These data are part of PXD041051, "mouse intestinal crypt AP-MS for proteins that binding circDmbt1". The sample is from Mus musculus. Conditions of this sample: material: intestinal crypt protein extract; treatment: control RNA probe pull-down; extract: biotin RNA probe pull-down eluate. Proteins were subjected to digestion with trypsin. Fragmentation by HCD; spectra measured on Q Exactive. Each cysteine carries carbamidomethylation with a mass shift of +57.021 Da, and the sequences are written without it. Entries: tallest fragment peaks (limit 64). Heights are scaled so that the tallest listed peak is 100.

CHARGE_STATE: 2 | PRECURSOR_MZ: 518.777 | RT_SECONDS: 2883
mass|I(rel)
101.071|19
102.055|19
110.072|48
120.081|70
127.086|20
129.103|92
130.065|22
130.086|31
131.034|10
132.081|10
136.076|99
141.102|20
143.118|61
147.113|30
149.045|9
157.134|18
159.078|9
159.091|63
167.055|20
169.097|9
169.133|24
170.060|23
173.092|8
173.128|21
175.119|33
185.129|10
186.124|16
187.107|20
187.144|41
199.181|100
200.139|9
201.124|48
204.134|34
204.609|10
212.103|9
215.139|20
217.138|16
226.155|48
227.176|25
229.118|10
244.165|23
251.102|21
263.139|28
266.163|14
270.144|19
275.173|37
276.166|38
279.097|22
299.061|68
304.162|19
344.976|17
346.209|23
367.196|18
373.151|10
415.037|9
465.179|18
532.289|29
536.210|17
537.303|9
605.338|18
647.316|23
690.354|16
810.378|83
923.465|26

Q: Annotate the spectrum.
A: {"y1 +K": 147.113, "y2 +G": 204.134, "y3 +A": 275.173, "y4 +A": 346.209, "y5 +W": 532.289, "y6 +D": 647.316, "y7 +Y": 810.378, "y8 +L": 923.465, "b2 +IL": 227.176, "y1-H2O": 129.103, "y1-NH3": 130.086, "y2-H2O": 186.124, "y2-NH3": 187.107, "a2": 199.181, "int. DWA": 373.151, "int. YDW": 465.179, "Imm-Y": 136.076, "Imm-W": 159.091}

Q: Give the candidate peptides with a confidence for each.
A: ILYDWAAGK, probability 0.99

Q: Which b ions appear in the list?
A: b2.

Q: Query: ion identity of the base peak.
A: m/z 199.181 = a2; the first 2 residues (IL), charge 1+, minus CO.

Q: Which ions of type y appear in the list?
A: y1, y2, y3, y4, y5, y6, y7 and y8.

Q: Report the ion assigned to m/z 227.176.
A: The ion observed at m/z 227.176 is b2. It represents the first 2 residues (IL), charge 1+.